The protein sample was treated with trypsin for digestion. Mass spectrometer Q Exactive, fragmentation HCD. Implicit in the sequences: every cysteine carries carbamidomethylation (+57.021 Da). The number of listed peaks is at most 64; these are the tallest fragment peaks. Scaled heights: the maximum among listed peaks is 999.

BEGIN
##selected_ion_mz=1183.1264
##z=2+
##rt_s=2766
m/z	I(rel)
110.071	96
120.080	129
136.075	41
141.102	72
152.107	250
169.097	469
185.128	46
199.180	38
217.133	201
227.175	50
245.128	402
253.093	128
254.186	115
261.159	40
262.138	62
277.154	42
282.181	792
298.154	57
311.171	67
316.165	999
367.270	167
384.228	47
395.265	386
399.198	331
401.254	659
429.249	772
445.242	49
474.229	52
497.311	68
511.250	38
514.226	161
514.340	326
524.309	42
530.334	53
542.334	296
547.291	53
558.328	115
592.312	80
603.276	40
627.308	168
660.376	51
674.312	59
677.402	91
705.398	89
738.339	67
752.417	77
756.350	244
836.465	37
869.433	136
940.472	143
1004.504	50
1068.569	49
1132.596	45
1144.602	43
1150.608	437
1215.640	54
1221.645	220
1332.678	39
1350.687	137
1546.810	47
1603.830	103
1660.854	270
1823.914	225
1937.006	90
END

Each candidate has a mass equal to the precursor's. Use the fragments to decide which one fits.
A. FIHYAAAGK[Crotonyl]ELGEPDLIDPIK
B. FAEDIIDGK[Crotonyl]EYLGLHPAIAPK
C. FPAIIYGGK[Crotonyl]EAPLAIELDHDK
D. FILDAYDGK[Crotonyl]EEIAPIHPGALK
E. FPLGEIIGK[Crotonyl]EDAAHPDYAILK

The answer is C, FPAIIYGGK[Crotonyl]EAPLAIELDHDK. Compare the matched b and y ions: 1 for A, 0 for B, 22 for C, 1 for D and 3 for E.

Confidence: high, 99%
Labelled peaks:
  262.138 y2
  399.198 y3
  514.226 y4
  627.308 y5
  756.350 y6
  869.433 y7
  940.472 y8
  1150.608 y10
  1221.645 y11
  1350.687 y12
  1546.810 y13
  1603.830 y14
  1660.854 y15
  1823.914 y16
  1937.006 y17
  245.128 b2
  316.165 b3
  429.249 b4
  542.334 b5
  705.398 b6
  1144.602 b10
  1215.640 b11
  738.339 y6-H2O
  1132.596 y10-H2O
  1332.678 y12-H2O
  298.154 b3-H2O
  217.133 a2
  401.254 a4
  514.340 a5
  677.402 a6
  141.102 internal PA-CO
  169.097 internal PA
  185.128 internal AI
  199.180 internal II-CO
  227.175 internal II
  253.093 internal DH
  277.154 internal IY
  282.181 internal PAI
  311.171 internal GGK[Crotonyl]
  395.265 internal PAII
  524.309 internal PLAIE
  558.328 internal PAIIY
  110.071 imm H
  120.080 imm F
  136.075 imm Y